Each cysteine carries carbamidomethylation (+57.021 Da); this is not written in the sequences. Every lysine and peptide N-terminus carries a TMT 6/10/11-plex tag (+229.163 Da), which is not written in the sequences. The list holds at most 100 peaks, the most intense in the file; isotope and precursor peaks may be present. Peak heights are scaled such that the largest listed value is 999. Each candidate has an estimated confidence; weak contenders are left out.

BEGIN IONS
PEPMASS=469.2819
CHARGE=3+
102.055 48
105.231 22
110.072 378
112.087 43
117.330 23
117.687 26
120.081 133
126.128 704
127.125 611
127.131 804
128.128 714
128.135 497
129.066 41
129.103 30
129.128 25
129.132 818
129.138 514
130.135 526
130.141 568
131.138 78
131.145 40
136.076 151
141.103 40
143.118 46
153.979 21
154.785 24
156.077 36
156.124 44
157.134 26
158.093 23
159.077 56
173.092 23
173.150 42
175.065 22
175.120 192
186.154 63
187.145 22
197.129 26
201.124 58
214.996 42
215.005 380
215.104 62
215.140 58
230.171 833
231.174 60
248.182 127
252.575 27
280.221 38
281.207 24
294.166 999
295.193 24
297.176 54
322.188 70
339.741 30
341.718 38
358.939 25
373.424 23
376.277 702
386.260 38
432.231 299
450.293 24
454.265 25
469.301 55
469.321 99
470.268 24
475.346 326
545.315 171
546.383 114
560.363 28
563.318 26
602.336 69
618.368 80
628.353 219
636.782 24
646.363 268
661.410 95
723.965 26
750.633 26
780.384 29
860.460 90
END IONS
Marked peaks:
| m/z | ion |
|---|---|
| 230.17 | tag ion |
| 129.13 | tag reporter |
| 127.13 | tag reporter |
| 128.13 | tag reporter |
| 126.13 | tag reporter |
| 376.28 | y1 |
| 127.13 | tag reporter |
| 130.14 | tag reporter |
| 130.14 | tag reporter |
| 129.14 | tag reporter |
| 128.14 | tag reporter |
| 475.35 | y2 |
| 432.23 | b2 |
| 646.36 | b4 |
| 628.35 | b4-H2O |
| 545.32 | b3 |
| 546.38 | y3 |
| 661.41 | y4 |
| 860.46 | b6 |
| 618.37 | a4 |
| 131.14 | tag reporter |
| 231.17 | tag ion M+1 |
| 131.15 | tag reporter |
| 129.13 | tag reporter |
Possible peptides:
1. SDLTVDAVK: 99%
Modifications: only the fixed ones
Theoretical neutral mass: 1404.8230 Da
Precursor mass error: +0.6 ppm
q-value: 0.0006
Observed mass: 1404.824 Da

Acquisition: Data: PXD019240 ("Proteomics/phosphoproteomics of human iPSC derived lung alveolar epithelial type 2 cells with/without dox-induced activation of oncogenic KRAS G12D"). Sample from Homo sapiens. Sample details: strain: iPSC line with NKX2-1 GFP and SFTPC tdTomato reporters; material: iPSC-derived alveolar epithelial type 2 cells; genotype: doxycycline-inducible KRAS G12D in AAVS1; extract: whole proteome; tmt mix: doxycycline vs vehicle. The peptides result from digestion with trypsin. Spectrometer: Q Exactive HF-X. Peaks come from MaxQuant's processed lists, in which most multiply charged fragments are given as 1+.